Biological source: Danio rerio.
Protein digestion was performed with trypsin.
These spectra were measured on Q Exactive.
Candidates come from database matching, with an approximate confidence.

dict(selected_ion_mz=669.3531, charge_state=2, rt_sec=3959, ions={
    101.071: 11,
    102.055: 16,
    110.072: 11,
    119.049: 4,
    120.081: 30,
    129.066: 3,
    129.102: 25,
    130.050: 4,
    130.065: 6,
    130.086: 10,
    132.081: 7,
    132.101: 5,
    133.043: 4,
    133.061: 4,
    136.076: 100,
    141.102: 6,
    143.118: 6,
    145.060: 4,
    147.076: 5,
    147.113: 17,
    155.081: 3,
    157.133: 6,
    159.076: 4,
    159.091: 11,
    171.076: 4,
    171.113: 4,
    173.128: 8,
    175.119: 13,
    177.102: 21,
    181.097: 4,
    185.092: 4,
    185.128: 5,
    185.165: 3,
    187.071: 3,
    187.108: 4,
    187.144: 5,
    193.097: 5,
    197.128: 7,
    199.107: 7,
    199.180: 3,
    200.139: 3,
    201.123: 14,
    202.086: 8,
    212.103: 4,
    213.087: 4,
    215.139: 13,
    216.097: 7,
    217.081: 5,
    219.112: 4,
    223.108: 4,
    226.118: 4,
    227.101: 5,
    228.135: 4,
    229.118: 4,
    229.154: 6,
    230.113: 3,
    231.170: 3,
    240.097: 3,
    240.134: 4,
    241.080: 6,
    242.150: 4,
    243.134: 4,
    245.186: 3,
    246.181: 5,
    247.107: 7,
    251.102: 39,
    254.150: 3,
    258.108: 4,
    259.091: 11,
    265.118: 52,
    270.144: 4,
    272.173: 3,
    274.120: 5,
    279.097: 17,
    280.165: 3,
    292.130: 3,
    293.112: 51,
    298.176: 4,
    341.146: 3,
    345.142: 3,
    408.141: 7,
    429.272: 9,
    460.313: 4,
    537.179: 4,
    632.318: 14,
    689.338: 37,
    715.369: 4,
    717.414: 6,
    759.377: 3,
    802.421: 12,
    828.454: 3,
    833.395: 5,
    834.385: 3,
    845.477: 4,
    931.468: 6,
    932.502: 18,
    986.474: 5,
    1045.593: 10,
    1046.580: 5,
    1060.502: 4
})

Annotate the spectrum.
Imm-Y (136.076); a2 (265.118); b2 (293.112); y1-H2O (129.102); y8 (932.502); y1 (147.113); Imm-E (102.055); Imm-Q (101.071); y9 (1045.593); y1-NH3 (130.086); y2-NH3 (229.154); y6 (717.414); y2 (246.181); y4 (460.313); y7 (845.477); int SQE (345.142); y7-NH3 (828.454)

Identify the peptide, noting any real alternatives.
YEISQEQTLVK
P(correct): 99%

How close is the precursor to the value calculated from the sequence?
Using the theoretical m/z of 669.3510, one obtains an error of +3.1 ppm.

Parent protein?
Obscurin isoform X1 (obscnb, A0AC58ISB4), residues 2865 to 2875.

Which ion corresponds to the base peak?
The ion observed at m/z 136.076 is Imm-Y. It represents the immonium ion of tyrosine.